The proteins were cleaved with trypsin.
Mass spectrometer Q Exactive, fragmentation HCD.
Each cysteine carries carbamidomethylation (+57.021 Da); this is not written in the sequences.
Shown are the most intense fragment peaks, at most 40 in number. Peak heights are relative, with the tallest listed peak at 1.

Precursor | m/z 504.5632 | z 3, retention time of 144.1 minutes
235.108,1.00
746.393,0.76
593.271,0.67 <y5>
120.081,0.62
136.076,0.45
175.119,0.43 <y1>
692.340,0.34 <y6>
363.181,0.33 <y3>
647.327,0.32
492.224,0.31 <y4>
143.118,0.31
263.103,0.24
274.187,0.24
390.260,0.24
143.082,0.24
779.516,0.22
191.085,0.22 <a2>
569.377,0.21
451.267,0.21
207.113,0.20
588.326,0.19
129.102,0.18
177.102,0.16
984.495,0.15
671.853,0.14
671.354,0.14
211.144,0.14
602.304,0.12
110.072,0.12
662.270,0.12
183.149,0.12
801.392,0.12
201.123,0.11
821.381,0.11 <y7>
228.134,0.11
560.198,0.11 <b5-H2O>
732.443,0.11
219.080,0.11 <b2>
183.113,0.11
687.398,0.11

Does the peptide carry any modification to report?
No modifications to list.

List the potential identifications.
* SMETELEVTEGMR (almost certain, 99%)

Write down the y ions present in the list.
y1, y3, y4, y5, y6 and y7.

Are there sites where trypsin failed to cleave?
The peptide contains none.

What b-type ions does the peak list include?
b2.

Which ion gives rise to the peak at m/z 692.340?
The signal at m/z 692.340 corresponds to y6, namely the last 6 residues (VTEGMR), charge 1+.